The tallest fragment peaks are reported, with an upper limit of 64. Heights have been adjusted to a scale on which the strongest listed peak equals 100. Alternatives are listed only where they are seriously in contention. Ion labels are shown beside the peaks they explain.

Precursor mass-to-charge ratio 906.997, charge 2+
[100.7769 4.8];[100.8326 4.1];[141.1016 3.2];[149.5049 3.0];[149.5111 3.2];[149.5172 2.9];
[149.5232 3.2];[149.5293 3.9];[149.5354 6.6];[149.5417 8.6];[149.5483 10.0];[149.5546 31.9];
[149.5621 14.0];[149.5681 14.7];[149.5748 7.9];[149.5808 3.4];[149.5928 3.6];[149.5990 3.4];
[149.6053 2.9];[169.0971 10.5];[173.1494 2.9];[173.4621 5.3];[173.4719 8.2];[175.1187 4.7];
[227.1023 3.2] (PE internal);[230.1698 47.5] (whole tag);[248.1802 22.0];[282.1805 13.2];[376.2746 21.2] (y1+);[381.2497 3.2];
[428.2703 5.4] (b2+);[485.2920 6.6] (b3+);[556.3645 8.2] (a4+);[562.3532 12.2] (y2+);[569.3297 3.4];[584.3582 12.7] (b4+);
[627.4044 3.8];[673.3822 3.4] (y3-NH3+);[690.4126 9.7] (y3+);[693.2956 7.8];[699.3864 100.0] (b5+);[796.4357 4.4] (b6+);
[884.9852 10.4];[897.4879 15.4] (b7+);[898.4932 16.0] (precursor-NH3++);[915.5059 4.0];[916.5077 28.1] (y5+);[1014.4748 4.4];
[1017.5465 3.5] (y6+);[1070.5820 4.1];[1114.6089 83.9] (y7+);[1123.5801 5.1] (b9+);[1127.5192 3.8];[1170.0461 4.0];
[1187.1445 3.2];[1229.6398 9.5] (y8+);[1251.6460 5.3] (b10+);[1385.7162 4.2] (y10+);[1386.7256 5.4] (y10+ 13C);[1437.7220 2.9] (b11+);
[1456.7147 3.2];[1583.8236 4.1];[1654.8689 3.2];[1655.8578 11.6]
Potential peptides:
  (tmt)-PTGVDPTPEQWK(tmt) | 0.99
Mods: a TMT 6/10/11-plex tag on the N-terminus and a TMT 6/10/11-plex tag on K12
Chemical formula: C77[13C]8H131N17[15N]2O24
Calculated monoisotopic mass: 1811.9823 Da
Bond coverage: 9 of 11
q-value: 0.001
Protein match: Aspartate aminotransferase (CTHT_0000600, G0RYU4)
Measured neutral mass: 1811.979 Da
Stretches of unproven order: P1-T2, P8-E9

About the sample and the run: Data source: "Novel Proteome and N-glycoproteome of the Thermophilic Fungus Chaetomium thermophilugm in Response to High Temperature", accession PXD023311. The sample was sourced from Thermochaetoides thermophila. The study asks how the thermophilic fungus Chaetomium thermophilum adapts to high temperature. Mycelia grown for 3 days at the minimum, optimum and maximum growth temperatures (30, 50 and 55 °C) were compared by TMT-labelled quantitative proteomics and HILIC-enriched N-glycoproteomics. Sample conditions: strain: CGMCC 3.17990; material: mycelium; medium: CCM medium; time: 3 days growth; temperature: 30, 50 and 55 °C mixed in one TMT set; fraction: 15. Proteolysis: trypsin. The fragmentation method was HCD, and the measurements were made on Q Exactive Plus.